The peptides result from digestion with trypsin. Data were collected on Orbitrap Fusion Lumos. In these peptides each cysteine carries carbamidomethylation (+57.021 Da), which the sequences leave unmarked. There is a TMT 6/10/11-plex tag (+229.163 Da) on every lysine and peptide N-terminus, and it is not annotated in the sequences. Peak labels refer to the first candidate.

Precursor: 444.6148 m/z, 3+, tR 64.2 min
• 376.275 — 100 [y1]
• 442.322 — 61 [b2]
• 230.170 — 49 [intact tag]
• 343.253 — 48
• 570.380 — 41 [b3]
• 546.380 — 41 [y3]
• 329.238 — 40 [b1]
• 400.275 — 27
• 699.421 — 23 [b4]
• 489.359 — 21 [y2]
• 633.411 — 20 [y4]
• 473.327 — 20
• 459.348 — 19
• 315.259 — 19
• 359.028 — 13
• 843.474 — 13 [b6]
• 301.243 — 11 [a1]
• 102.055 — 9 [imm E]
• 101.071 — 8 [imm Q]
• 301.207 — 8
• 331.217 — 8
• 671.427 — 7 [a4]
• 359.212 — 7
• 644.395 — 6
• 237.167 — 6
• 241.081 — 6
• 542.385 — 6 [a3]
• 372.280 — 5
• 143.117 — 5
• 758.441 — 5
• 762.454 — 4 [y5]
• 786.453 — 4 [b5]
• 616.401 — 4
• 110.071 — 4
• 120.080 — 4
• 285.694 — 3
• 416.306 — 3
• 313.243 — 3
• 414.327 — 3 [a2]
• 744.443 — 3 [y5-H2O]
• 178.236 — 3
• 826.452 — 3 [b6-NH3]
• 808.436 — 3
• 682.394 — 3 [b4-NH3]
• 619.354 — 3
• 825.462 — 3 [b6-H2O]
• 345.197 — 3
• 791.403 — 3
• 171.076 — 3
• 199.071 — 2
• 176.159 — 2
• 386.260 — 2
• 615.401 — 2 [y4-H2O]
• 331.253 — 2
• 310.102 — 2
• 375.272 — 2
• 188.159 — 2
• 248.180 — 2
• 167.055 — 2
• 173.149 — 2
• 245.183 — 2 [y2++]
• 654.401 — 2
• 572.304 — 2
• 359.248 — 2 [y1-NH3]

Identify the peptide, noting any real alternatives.
VLQESGLK
Assignment confidence: 99%

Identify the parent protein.
NAD(P)-binding domain-containing protein (BLVRB, A0ABI8AMX9), residues 160 to 167.

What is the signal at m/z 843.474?
Peak m/z 843.474 -> b6: the first 6 residues (VLQESG), charge 1+.

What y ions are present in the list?
y1, y2, y3, y4 and y5.

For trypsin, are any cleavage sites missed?
There are none.